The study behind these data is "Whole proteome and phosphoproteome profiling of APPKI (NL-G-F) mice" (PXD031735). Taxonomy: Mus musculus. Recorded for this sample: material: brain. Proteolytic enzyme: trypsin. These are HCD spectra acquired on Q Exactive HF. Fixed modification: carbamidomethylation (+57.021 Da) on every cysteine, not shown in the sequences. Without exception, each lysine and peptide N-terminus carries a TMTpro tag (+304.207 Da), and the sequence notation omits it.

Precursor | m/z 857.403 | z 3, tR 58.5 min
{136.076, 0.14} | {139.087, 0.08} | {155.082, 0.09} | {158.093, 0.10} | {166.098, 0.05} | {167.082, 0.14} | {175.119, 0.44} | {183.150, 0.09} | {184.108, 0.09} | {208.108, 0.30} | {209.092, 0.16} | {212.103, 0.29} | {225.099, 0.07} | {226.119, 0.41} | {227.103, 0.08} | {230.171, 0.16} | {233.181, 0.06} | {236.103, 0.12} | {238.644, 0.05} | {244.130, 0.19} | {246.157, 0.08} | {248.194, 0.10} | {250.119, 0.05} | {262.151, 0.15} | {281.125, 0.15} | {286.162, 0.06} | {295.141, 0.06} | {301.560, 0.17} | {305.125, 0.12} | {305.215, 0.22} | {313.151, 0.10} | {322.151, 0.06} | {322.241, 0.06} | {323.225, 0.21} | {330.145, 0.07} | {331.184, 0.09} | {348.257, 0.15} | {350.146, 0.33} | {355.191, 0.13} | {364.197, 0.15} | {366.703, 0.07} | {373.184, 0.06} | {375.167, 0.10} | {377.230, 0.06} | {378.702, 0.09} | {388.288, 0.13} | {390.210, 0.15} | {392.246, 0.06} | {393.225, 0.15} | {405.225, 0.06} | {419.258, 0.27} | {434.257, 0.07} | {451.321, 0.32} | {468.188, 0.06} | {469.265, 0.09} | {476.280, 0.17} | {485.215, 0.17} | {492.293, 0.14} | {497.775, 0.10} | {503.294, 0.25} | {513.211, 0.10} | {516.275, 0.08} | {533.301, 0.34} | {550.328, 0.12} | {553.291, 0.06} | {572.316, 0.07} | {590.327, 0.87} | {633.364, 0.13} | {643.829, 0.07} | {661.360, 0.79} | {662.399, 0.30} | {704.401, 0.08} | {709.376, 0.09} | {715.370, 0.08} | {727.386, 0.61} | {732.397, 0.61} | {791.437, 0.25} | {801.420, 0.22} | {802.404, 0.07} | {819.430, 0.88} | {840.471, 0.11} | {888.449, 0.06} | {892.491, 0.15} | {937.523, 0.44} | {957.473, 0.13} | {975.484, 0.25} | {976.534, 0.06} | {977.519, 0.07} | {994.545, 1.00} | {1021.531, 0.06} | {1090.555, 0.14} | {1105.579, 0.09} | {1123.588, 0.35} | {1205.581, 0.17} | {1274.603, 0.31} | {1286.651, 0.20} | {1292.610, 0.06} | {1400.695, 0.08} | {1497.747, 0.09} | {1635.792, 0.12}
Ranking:
  NGGQASSS[Phospho]PNYEGPLHSLQSR (prob. 0.85)
  NGGQASS[Phospho]SPNYEGPLHSLQSR (prob. 0.15)
Formula: C98[13C]7H166N31[15N]2O40P
Calculated mass: 2569.1883 Da
Explained intensity: 62%
Cleavages seen: 19 of 20
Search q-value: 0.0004
Precursor neutral mass: 2569.187 Da
Order not shown by the fragments: S7-S8
Ion assignments (top candidate):
immonium Y 136.076
internal GP 155.082
y1-NH3+ 158.093
y1+ 175.119
internal PN-CO 184.108
internal PN 212.103
internal HS 225.099
y2+ 262.151
cleaved tag 305.215
y6-H2O++ 355.191
y6++ 364.197
y3-NH3+ 373.184
internal PNY 375.167
y3+ 390.210
internal GPLH 405.225
b1+ 419.258
y8++ 469.265
b2+ 476.280
y9++ 497.775
y4+ 503.294
b3-NH3+ 516.275
b3+ 533.301
y10-H2O++ 553.291
y5-H2O+ 572.316
y5+ 590.327
a4+ 633.364
y11++ 643.829
b4+ 661.360
a5+ 704.401
y6-H2O+ 709.376
b5-NH3+ 715.370
y6+ 727.386
b5+ 732.397
a6+ 791.437
b6-H2O+ 801.420
b6-NH3+ 802.404
b6+ 819.430
y7+ 840.471
b7-H2O+ 888.449
y8+ 937.523
b8-H3PO4+ 975.484
y9-H2O+ 976.534
y9-NH3+ 977.519
y9+ 994.545
y10-H2O+ 1105.579
y10+ 1123.588
y11+ 1286.651
y12+ 1400.695
y13+ 1497.747